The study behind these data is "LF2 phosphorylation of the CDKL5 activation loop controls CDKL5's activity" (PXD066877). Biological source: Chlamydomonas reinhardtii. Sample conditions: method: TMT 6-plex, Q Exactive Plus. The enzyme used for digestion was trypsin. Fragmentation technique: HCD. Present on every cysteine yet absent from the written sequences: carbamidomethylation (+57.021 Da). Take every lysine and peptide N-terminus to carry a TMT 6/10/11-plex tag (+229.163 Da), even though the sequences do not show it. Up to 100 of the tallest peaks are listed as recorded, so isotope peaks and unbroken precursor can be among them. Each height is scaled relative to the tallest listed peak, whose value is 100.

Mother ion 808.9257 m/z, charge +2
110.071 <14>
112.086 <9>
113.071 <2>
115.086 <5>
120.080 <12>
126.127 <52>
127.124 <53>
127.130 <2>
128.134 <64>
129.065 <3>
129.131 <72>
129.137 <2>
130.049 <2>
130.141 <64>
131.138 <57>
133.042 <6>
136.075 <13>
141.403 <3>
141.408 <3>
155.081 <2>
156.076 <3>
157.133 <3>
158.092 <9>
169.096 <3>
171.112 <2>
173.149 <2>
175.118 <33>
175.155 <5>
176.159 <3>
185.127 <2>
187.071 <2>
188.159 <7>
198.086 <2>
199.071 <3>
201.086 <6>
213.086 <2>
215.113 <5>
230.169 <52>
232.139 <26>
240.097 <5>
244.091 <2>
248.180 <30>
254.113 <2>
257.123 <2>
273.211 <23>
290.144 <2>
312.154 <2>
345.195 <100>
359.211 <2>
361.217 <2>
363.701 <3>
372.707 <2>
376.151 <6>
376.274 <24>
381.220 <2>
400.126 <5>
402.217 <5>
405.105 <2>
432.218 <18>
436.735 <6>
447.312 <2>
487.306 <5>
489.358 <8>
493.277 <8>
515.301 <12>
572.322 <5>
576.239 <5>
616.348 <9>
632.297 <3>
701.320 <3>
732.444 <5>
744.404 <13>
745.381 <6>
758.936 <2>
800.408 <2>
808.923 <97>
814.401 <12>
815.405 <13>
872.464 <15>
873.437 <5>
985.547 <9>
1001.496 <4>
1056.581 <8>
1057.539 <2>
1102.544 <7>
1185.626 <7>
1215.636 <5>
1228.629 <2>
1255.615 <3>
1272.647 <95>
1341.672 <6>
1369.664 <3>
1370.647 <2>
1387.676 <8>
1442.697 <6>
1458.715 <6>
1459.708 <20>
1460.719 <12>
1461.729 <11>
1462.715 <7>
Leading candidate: DGLTQQLAEAEGR
Reliability: 99%
Mods: only the fixed ones | Chemical formula: C64[13C]4H114N19[15N]O25 | Theoretical neutral mass: 1615.8369 Da | Precursor error: -0.0 ppm | Cleavages seen: 11 of 12 | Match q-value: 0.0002 | Protein's organism: Chlamydomonas reinhardtii | Precursor neutral mass: 1615.837 Da | Order not fixed by the main ion series: A10-E11
Peak labels:
345.195 b1
808.923 precursor++
1272.647 y12
129.131 reporter ion
128.134 reporter ion
130.141 reporter ion
131.138 reporter ion
127.124 reporter ion
126.127 reporter ion
230.169 intact tag
175.118 y1
232.139 y2
432.218 y4
872.464 b6
744.404 b5
515.301 b3
158.092 y1-NH3
616.348 b4
112.086 immonium R-NH3
985.547 b7
1056.581 b8
1102.544 y10
1185.626 b9
745.381 y7
201.086 internal AE
402.217 b2
1215.636 y11
873.437 y8
215.113 y2-NH3
487.306 a3
1001.496 y9
157.133 internal LA-CO
632.297 y6
1255.615 y12-NH3
257.123 internal QQ
185.127 internal LA
800.408 precursor-NH3++
129.137 reporter ion
187.071 internal EG
127.130 reporter ion
171.112 internal GL